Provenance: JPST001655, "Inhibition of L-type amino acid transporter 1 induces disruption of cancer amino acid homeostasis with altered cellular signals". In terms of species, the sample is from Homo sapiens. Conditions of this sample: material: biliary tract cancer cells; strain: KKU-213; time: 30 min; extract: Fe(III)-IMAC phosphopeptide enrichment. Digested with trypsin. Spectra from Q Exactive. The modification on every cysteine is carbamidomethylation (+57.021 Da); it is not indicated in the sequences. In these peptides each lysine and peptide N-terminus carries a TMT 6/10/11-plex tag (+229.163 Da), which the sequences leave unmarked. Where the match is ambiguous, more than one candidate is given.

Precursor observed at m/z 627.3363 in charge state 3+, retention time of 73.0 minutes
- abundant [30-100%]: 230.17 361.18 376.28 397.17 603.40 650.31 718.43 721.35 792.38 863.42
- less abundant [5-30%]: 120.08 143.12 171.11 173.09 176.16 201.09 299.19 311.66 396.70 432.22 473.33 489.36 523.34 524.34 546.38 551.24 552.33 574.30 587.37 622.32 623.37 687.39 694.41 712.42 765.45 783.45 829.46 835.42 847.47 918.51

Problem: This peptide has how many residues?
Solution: It contains 15 residues.

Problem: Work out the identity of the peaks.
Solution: internal VA-28 (143.12), internal VA (171.11), internal AE-28 (173.09), internal AE (201.09), whole tag (230.17), y1 (376.28), b1 (397.17), y2 (489.36), y3 (546.38), b3 (551.24), b4-98 (552.33), y4 (603.40), a4 (622.32), b5-98 (623.37), b4 (650.31), b6-98 (694.41), y5 (718.43), b5 (721.35), b7-98 (765.45), b6 (792.38), y6-18 (829.46), a7 (835.42), y6 (847.47), b7 (863.42), y7 (918.51)

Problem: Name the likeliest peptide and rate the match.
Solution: S(ph)PGVAAAVAEDGGLK (confidence 99%)

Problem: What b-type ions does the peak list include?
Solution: b1, b3, b4, b5, b6 and b7.

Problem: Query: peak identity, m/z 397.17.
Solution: m/z 397.17 is labelled b1, which refers to the first residue (S), charge 1+.